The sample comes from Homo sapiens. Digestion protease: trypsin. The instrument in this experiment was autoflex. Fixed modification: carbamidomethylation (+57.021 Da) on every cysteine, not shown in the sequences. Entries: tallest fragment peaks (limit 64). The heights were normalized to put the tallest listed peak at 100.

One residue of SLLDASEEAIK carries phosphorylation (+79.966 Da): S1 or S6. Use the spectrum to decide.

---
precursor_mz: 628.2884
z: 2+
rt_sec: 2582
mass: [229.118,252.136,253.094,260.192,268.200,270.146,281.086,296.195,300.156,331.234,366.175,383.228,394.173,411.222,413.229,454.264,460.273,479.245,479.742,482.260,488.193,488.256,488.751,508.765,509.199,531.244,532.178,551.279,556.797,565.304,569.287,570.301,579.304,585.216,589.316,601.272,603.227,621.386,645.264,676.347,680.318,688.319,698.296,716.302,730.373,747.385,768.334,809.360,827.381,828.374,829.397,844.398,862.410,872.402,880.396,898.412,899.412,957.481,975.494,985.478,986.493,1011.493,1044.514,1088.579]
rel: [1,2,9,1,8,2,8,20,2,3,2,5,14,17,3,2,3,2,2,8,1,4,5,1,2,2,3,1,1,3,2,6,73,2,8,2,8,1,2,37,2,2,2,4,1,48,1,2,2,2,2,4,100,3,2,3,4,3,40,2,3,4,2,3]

The modified site is S1, giving S(+79.97)LLDASEEAIK. The ion evidence from y7 at 747.385, y8 at 862.410 and y9 at 975.494 matches a modified S1 and not a modification on S6.

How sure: 0.99
Marked peaks: 862.410 (y8) | 579.304 (prec-H3PO4^2) | 747.385 (y7) | 975.494 (y9) | 676.347 (y6) | 296.195 (b3-H3PO4) | 411.222 (b4-H3PO4) | 394.173 (b3) | 253.094 (a2) | 482.260 (b5-H3PO4) | 589.316 (y5) | 281.086 (b2) | 488.256 (y9^2) | 844.398 (y8-H2O) | 899.412 (b9-H3PO4 M+1) | 1011.493 (b10-H3PO4) | 898.412 (b9-H3PO4) | 460.273 (y4) | 331.234 (y3) | 1088.579 (y10) | 957.481 (y9-H2O) | 827.381 (b8-H3PO4) | 509.199 (b4) | 479.742 (y9-NH3^2) | 366.175 (a3) | 479.245 (y9-H2O^2) | 569.287 (b6-H3PO4) | 300.156 (int LDA) | 229.118 (int LD) | 260.192 (y2)